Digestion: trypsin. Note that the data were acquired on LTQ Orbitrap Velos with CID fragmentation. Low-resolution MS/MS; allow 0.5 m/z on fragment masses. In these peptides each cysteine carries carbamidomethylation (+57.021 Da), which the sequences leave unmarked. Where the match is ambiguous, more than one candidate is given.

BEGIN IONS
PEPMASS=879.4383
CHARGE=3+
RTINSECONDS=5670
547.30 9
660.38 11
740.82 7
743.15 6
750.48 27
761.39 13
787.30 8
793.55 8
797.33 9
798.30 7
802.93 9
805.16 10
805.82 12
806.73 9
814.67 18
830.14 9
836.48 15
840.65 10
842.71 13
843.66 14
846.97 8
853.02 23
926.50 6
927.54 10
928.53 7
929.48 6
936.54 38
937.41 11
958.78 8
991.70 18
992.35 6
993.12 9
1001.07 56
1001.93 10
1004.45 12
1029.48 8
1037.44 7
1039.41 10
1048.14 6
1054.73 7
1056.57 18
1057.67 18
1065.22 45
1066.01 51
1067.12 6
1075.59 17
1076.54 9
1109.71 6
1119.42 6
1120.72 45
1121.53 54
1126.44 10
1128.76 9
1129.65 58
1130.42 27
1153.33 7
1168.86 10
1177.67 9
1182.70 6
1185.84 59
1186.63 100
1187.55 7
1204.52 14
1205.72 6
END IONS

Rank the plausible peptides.
EK[Label:13C(6)15N(2)]LQEEMLQR[Label:13C(6)15N(4)]EEAENTLQSFR[Label:13C(6)15N(4)] - near certain

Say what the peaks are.
547.30 = y(4), 660.38 = y(5), 750.48 = y(12) 2+, 761.39 = y(6), 814.67 = y(13) 2+, 936.54 = y(15) 2+, 1001.07 = y(16) 2+, 1004.45 = y(8), 1066.01 = y(17) 2+, 1075.59 = y(9), 1076.54 = y(9) isotope, 1129.65 = y(18) 2+, 1153.33 = b(19) 2+, 1185.84 = y(19) 2+, 1204.52 = y(10), 1205.72 = y(10) isotope

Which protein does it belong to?
Vimentin (VIM, P08670), residues 187 to 207.